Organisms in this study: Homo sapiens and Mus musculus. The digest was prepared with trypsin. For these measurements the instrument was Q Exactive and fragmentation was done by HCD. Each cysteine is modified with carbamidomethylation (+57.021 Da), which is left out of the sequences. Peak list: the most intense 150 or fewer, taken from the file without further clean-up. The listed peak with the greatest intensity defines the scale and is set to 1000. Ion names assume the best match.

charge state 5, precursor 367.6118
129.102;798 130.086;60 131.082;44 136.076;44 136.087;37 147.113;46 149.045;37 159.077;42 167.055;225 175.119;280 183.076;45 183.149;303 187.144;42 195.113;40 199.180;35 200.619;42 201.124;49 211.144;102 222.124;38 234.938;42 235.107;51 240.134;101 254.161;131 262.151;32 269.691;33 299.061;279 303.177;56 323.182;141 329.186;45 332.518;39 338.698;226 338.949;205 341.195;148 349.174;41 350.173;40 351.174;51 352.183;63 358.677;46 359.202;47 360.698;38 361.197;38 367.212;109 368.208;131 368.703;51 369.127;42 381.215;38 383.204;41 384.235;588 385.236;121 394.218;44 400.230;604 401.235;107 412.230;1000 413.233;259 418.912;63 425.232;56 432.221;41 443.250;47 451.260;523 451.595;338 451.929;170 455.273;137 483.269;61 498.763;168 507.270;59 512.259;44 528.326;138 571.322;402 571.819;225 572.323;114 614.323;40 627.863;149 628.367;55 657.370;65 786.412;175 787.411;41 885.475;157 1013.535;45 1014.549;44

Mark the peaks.
175.119: y1
303.177: y2
400.230: y3
200.619: y3 2+
528.326: y4
657.370: y5
329.186: y5 2+
786.412: y6
885.475: y7
443.250: y7 2+
1013.535: y8
507.270: y8 2+
571.322: y9 2+
381.215: y9 3+
627.863: y10 2+
418.912: y10 3+
451.260: y11 3+
254.161: b2
341.195: b3
412.230: b4
483.269: b5
383.204: y3-NH3
498.763: y8-NH3 2+
323.182: b3-H2O
394.218: b4-H2O
338.698: b7-NH3 2+
384.235: a4
455.273: a5
131.082: int(SA-CO)
159.077: int(SA)
183.149: int(PI-CO)
211.144: int(PI)
240.134: int(AAP)
385.236: a4 isotope
401.235: y3 isotope
413.233: b4 isotope
451.595: y11 3+ isotope
451.929: y11 3+ 2nd isotope
571.819: y9 2+ isotope
572.323: y9 2+ 2nd isotope
628.367: y10 2+ isotope
787.411: y6 isotope

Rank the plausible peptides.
{"RPSAAPIKQVEEKPQR": 0.99}

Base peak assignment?
m/z 412.230 is identified as b4, representing the first 4 residues (RPSA), charge 1+.

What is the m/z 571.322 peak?
The ion y9 2+ accounts for m/z 571.322: the last 9 residues (KQVEEKPQR), charge 2+.

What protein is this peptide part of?
Cytoskeleton-associated protein 5 (CKAP5, Q14008, Homo sapiens), residues 1426 to 1441.